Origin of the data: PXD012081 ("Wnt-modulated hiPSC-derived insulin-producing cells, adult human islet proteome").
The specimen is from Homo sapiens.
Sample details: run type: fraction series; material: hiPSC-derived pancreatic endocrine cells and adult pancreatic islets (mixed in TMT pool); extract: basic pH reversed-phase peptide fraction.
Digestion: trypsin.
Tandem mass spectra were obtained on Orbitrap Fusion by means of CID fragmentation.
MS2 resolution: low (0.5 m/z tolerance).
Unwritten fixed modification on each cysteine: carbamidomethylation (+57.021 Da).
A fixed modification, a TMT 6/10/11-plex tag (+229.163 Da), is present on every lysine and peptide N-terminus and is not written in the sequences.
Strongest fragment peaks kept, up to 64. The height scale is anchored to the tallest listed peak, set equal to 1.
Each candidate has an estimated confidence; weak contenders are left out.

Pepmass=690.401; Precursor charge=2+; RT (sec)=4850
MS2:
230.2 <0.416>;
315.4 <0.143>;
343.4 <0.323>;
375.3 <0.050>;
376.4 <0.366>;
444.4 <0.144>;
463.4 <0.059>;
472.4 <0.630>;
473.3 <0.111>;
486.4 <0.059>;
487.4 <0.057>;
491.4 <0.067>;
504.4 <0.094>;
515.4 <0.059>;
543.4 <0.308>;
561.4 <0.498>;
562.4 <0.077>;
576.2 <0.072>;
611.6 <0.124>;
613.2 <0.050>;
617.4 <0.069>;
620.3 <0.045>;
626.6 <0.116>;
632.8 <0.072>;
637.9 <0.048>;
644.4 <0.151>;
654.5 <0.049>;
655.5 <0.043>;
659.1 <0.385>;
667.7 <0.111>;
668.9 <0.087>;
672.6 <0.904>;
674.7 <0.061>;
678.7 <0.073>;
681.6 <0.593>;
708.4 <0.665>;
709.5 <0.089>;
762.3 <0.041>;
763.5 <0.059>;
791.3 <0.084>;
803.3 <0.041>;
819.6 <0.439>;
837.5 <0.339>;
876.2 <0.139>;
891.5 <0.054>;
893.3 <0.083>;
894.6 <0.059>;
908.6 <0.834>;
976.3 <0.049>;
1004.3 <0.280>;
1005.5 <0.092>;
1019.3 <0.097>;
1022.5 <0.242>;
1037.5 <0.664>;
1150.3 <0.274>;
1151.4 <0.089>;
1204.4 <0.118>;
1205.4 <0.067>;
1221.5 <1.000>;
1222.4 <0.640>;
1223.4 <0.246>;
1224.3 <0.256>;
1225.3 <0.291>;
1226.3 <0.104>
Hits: {"LEAEFGQK": 0.99}
Modified residues: only the fixed ones
Elemental formula: C57[13C]8H104N12[15N]2O18
Calculated monoisotopic mass: 1378.7862 Da
Share of listed intensity explained: 54%
Bonds covered: 7 of 7
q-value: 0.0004
Protein match: Selenocysteine lyase (SCLY, Q96I15)
Species: Homo sapiens
Observed mass: 1378.787 Da
Residues whose order the peaks leave open: none
What each peak is: 315.4 -> a1, 343.4 -> b1, 376.4 -> y1, 444.4 -> a2, 472.4 -> b2, 473.3 -> b2 M+1, 486.4 -> y2-H2O, 504.4 -> y2, 515.4 -> a3, 543.4 -> b3, 561.4 -> y3, 562.4 -> y3 M+1, 644.4 -> a4, 654.5 -> b4-H2O, 672.6 -> b4, 681.6 -> precursor-H2O(2+), 708.4 -> y4, 709.5 -> y4 M+1, 819.6 -> b5, 837.5 -> y5, 891.5 -> y6-NH3, 908.6 -> y6, 1037.5 -> y7